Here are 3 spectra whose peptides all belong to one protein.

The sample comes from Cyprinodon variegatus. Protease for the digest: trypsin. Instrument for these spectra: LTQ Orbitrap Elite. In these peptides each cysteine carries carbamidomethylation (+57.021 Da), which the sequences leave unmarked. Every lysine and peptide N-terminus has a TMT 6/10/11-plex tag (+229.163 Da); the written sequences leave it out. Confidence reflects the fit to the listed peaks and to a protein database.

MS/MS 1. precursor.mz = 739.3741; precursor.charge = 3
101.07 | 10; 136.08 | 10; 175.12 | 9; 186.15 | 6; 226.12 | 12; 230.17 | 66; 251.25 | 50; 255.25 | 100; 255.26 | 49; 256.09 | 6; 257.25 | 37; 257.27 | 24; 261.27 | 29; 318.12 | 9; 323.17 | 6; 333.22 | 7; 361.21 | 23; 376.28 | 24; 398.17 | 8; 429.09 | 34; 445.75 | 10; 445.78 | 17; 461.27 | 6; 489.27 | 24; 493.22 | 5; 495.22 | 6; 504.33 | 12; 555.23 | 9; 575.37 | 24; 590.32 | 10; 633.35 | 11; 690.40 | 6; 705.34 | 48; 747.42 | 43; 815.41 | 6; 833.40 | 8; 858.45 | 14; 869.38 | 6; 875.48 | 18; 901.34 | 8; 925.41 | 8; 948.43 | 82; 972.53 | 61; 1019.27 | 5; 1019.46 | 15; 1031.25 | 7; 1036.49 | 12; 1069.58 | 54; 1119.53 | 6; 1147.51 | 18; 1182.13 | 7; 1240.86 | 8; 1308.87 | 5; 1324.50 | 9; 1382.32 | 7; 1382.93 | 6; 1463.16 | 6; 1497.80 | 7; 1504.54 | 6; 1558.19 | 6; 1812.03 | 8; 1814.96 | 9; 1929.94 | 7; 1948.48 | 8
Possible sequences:
  MQTDQDAQPPQGDAQK, probability 99%
Labelled peaks: 101.07 -> immonium Q; 226.12 -> int(QP); 230.17 -> intact tag; 323.17 -> int(QPP); 333.22 -> a1; 361.21 -> b1; 376.28 -> y1; 398.17 -> int(PQGD); 461.27 -> a2; 489.27 -> b2; 495.22 -> int(PPQGD); 504.33 -> y2; 575.37 -> y3; 590.32 -> b3; 690.40 -> y4; 705.34 -> b4; 747.42 -> y5; 833.40 -> b5; 858.45 -> y6-NH3; 875.48 -> y6; 948.43 -> b6; 972.53 -> y7; 1019.46 -> b7; 1069.58 -> y8; 1119.53 -> a8; 1147.51 -> b8

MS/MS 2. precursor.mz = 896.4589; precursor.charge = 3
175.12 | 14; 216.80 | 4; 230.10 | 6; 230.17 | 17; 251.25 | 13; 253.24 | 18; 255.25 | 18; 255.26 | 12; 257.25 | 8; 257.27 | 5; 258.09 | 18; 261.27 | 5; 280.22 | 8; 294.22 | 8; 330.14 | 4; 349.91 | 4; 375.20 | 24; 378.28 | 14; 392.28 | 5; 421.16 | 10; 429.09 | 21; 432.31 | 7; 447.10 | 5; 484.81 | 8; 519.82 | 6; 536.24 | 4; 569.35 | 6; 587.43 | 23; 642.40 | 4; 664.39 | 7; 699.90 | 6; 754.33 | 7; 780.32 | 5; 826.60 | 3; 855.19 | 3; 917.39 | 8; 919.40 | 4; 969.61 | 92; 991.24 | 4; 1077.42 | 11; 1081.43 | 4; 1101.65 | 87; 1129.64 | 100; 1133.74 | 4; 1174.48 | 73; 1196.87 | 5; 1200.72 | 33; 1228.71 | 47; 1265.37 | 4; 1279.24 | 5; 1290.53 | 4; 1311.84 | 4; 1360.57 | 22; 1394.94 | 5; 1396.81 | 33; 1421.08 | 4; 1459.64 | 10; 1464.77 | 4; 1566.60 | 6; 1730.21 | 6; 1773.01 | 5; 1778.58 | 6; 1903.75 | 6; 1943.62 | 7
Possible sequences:
  KPVADCVVSVPCYYTDAER, probability 99%
Labelled peaks: 175.12 -> y1; 230.10 -> int(PC-CO); 230.17 -> intact tag; 258.09 -> int(PC); 294.22 -> b1^2+; 375.20 -> y3; 392.28 -> b3^2+; 421.16 -> int(PCY); 587.43 -> b1; 664.39 -> b8^2+; 754.33 -> y6; 917.39 -> y7; 969.61 -> b5; 1077.42 -> y8; 1101.65 -> a6; 1129.64 -> b6; 1174.48 -> y9; 1200.72 -> a7; 1228.71 -> b7; 1360.57 -> y11; 1396.81 -> b9-H2O; 1459.64 -> y12

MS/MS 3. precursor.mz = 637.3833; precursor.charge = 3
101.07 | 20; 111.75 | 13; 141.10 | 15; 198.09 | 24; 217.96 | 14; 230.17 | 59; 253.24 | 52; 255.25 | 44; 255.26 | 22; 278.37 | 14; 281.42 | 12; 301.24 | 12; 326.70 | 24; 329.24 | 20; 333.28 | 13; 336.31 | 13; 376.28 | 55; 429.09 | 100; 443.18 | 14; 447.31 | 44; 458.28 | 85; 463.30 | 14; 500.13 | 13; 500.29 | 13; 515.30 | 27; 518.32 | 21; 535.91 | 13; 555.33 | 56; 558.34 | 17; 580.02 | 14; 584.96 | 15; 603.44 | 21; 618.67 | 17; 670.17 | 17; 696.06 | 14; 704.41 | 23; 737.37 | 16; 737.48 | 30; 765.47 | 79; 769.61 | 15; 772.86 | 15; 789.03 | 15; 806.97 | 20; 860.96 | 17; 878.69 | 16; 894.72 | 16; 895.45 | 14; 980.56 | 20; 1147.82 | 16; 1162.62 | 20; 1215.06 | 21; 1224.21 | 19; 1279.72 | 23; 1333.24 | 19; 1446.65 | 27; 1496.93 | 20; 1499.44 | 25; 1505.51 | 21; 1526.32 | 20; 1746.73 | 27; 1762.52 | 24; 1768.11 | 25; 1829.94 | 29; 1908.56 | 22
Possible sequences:
  VEPPLQSLLEQAK, probability 99%
Labelled peaks: 101.07 -> immonium Q; 230.17 -> intact tag; 301.24 -> a1; 329.24 -> b1; 376.28 -> y1; 447.31 -> y2; 458.28 -> b2; 555.33 -> b3; 558.34 -> y3-NH3; 704.41 -> y4; 737.48 -> a5; 765.47 -> b5; 980.56 -> b7

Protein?
Heat shock protein 4b (A0A3Q2DAN5).

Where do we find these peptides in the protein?
KPVADCVVSVPCYYTDAER (135-153), VEPPLQSLLEQAK (317-329), MQTDQDAQPPQGDAQK (524-539).

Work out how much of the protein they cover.
48 of 845 residues (6%).